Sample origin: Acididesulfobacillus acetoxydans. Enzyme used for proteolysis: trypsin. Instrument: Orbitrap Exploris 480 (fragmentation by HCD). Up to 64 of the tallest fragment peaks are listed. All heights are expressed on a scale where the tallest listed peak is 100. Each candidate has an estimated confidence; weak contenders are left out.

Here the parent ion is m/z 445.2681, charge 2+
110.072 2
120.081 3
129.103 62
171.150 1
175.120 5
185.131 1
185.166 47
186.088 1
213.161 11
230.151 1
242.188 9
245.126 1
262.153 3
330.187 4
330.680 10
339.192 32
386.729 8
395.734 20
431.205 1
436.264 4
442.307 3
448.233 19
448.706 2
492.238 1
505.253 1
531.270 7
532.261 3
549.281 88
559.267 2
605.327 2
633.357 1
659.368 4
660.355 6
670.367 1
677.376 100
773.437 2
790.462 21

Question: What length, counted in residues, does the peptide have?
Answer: 7 amino acid residues.

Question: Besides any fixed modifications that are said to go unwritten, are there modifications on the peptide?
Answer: The answer is no.

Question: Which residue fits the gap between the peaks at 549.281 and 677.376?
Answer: The difference is 128.095, which corresponds to lysine (K), residue mass 128.095.

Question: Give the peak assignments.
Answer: {"175.120": "y1+ +R", "262.153": "y2+ +S", "448.233": "y3+ +W", "549.281": "y4+ +T", "677.376": "y5+ +K", "339.192": "y5++", "790.462": "y6+ +L", "395.734": "y6++", "213.161": "b2+ +VL", "442.307": "b4+ +KT", "245.126": "y2-NH3+", "431.205": "y3-NH3+", "531.270": "y4-H2O+", "659.368": "y5-H2O+", "660.355": "y5-NH3+", "330.187": "y5-H2O++", "330.680": "y5-NH3++", "773.437": "y6-NH3+", "386.729": "y6-H2O++", "185.166": "a2+", "436.264": "precursor-H2O++", "230.151": "int(KT)", "242.188": "int(LK)"}

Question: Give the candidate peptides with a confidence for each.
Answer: VLKTWSR (firm, 99%)